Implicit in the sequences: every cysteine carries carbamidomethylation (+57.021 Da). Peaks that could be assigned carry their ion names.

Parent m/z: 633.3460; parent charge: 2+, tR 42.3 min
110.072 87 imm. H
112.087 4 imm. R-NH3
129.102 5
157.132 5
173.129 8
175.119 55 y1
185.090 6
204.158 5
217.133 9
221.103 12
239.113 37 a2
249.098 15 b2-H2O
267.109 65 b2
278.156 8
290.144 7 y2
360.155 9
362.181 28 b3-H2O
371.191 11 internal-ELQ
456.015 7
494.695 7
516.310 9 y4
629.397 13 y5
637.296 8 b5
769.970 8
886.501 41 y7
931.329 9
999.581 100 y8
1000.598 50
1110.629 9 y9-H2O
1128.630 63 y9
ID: HELQELLIDR
Confidence: secure
Modifications: none
Elemental formula: C55H92N16O18
Precursor mass error: -0.1 ppm
Source protein: RNA-binding protein NOB1 (NOB1, Q9ULX3)
Protein positions: 169-178
Residues the ladder does not order: Q4-E5

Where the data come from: Organism(s): Homo sapiens. Fragmentation was carried out by HCD.